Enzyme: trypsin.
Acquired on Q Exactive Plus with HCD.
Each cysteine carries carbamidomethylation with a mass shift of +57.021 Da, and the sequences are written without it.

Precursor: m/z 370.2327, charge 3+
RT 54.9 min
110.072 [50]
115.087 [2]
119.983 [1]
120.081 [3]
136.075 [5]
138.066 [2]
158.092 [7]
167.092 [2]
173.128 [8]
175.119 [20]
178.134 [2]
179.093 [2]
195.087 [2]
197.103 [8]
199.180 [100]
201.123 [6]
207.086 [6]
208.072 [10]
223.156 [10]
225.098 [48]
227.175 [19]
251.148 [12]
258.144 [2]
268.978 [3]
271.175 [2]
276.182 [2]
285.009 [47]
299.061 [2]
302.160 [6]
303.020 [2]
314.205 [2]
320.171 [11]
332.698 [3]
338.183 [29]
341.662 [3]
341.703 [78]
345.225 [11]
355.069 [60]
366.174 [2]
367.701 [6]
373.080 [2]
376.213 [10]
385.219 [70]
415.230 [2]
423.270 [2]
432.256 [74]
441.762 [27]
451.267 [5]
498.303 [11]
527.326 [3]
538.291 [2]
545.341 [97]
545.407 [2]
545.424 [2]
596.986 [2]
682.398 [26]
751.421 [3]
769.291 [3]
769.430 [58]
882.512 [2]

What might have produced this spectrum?
* LLISHLSGIR (confident)

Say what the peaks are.
175.12 y1, 345.23 y3, 432.26 y4, 545.34 y5, 682.40 y6, 341.70 y6++, 769.43 y7, 385.22 y7++, 882.51 y8, 441.76 y8++, 498.30 y9++, 227.18 b2, 158.09 y1-NH3, 271.18 y2-NH3, 415.23 y4-NH3, 527.33 y5-H2O, 332.70 y6-H2O++, 751.42 y7-H2O, 376.21 y7-H2O++, 199.18 a2, 173.13 int. IS-CO, 197.10 int. SH-CO, 201.12 int. IS, 207.09 int. SH-H2O, 223.16 int. HL-CO, 225.10 int. SH, 251.15 int. HL, 258.14 int. LSG, 314.21 int. LIS, 320.17 int. ISH-H2O, 338.18 int. ISH, 451.27 int. LISH, 110.07 imm(H)